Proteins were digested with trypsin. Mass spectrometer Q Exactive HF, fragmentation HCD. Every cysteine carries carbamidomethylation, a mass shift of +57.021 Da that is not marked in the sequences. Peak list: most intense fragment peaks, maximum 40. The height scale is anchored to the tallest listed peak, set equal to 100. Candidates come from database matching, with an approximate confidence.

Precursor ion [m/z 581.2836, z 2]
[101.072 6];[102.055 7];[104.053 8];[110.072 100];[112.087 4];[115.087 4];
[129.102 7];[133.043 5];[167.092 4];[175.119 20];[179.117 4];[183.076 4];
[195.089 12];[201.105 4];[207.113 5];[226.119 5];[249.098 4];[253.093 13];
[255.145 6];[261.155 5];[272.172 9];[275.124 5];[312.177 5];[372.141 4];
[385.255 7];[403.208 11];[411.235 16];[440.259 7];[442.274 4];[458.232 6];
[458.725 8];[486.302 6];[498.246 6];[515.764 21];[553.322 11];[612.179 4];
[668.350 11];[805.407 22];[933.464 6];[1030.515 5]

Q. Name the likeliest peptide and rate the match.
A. MPQHDQLHR
Confidence in the match: secure, 99%
Also possible: -

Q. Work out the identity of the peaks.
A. 101.072 = immonium Q, 104.053 = immonium M, 110.072 = immonium H, 112.087 = immonium R-NH3, 175.119 = y1, 201.105 = a2, 226.119 = int PQ, 253.093 = int HD, 312.177 = y2, 403.208 = y6++, 458.232 = y7-H2O++, 458.725 = y7-NH3++, 515.764 = y8++, 553.322 = y4, 668.350 = y5, 805.407 = y6, 933.464 = y7, 1030.515 = y8

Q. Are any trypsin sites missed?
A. None were missed.